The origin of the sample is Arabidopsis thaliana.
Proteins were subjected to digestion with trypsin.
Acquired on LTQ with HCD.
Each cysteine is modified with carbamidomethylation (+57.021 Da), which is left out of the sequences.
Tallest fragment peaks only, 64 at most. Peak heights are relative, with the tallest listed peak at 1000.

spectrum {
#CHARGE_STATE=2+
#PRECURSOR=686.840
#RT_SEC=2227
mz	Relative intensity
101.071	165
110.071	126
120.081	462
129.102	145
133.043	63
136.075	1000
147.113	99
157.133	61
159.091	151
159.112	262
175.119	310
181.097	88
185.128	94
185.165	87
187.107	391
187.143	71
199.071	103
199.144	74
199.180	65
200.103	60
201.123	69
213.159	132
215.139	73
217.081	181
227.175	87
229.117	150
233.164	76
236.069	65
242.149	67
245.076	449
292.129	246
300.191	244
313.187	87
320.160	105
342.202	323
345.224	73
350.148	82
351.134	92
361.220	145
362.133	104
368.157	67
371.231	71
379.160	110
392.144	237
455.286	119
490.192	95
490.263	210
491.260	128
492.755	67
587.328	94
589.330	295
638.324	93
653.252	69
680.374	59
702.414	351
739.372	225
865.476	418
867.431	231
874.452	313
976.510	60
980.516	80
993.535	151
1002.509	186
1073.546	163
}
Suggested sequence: ESYQYLVESVR [0.99]
Molecular formula: C61H93N15O21; Theoretical neutral mass: 1371.6670 Da; Bonds covered: 8 of 10; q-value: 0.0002; From protein: 2-methoxy-6-polyprenyl-1,4-benzoquinol methylase, mitochondrial (COQ5, Q9LVC8); Location: 240-250
Annotation:
- 101.071: imm. Q
- 136.075: imm. Y
- 175.119: y1
- 199.071: b2-H2O
- 217.081: b2
- 342.202: LVE internal
- 361.220: y3
- 362.133: b3-H2O
- 379.160: SYQ internal
- 490.192: b4-H2O
- 490.263: y4
- 589.330: y5
- 653.252: b5-H2O
- 702.414: y6
- 865.476: y7
- 976.510: y8-NH3
- 993.535: y8
Apparently also in the isolation window: SVLAQWTNQGIR, 2+, precursor 686.87. Ions: b2 187.107, b3 300.191, y3 345.224, b4 371.231, y5 587.328, y7 874.452, y8 1002.509, y9 1073.546